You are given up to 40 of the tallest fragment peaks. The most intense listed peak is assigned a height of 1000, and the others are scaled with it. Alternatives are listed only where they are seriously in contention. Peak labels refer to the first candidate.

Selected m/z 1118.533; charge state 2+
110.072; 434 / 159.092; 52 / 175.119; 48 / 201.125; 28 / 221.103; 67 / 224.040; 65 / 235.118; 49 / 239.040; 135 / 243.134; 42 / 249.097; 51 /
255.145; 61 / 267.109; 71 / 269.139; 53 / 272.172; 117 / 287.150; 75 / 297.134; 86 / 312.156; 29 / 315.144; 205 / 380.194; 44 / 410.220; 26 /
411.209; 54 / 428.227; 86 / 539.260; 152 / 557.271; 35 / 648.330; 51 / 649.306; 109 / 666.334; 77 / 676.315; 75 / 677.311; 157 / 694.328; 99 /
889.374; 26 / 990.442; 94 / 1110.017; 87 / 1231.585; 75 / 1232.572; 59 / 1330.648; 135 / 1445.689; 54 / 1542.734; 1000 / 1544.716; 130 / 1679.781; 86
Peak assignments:
* 175.119 = y(1) +R
* 272.172 = y(2) +P
* 990.442 = y(9)
* 1231.585 = y(11) +IQ
* 1330.648 = y(12) +V
* 1445.689 = y(13) +D
* 1542.734 = y(14) +P
* 1679.781 = y(15) +H
* 315.144 = b(2) +QW
* 428.227 = b(3) +I
* 557.271 = b(4) +E
* 694.328 = b(5) +H
* 255.145 = y(2)-NH3
* 297.134 = b(2)-H2O
* 410.220 = b(3)-H2O
* 411.209 = b(3)-NH3
* 539.260 = b(4)-H2O
* 676.315 = b(5)-H2O
* 677.311 = b(5)-NH3
* 889.374 = b(7)-NH3
* 287.150 = a(2)
* 666.334 = a(5)
* 1110.017 = parent-NH3^2
* 235.118 = int. HP
* 243.134 = int. IE
* 249.097 = int. EH-H2O
* 267.109 = int. EH
* 312.156 = int. PDV
* 380.194 = int. IEH
* 110.072 = imm H
* 159.092 = imm W
Leading candidate: QWIEHPDVIQGGEMTGWPR - 99%
Mods: none
Formula: C100H146N28O29S
Monoisotopic mass: 2235.0531 Da
Explained intensity: 84%
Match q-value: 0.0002
Protein: Putative adenine deaminase YerA (yerA, O34909)
Location: 167-185
Species: Bacillus subtilis
Residues whose order the peaks leave open: Q1-W2, I9-Q10, G11-W17

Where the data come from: Biological source: Bacillus subtilis subsp. subtilis str. 168. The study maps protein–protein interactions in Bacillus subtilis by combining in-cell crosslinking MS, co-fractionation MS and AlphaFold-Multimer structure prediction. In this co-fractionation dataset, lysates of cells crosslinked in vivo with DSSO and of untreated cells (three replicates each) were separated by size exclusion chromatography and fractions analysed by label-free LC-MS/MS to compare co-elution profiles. Protein digestion was performed with trypsin. Instrument for these spectra: Q Exactive.